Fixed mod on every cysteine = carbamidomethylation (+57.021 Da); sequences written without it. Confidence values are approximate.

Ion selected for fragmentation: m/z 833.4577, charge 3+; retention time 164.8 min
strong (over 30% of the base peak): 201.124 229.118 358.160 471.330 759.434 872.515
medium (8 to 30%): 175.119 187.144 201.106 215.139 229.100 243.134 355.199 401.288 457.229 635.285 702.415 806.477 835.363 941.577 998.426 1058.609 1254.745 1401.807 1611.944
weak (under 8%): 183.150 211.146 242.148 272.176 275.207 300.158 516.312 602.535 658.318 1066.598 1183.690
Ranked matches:
1) DIEVLEGMPLFAELSGNLVPVKK (0.90)
Modified residues: none
Monoisotopic mass: 2497.3502 Da
Precursor error: +0.4 ppm
Share of listed intensity explained: 58%
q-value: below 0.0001
Protein's organism: Mus musculus
Matched peaks: internal MP-CO (201.106), a2 (201.124), internal IE-CO (215.139), internal MP (229.100), b2 (229.118), internal IE (243.134), y2 (275.207), internal LEG (300.158), b3 (358.160), b4 (457.229), y4 (471.330), y15 2+ (806.477), y9 (941.577), y12 (1254.745), y13 (1401.807), y15 (1611.944)

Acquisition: Species sampled: Mus musculus. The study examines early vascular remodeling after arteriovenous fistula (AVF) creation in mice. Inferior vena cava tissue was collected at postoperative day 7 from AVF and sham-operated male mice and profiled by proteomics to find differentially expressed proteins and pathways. Conditions of this sample: material: inferior vena cava tissue; time: postoperative day 7. For digestion, trypsin was used. Instrument | Q Exactive HF.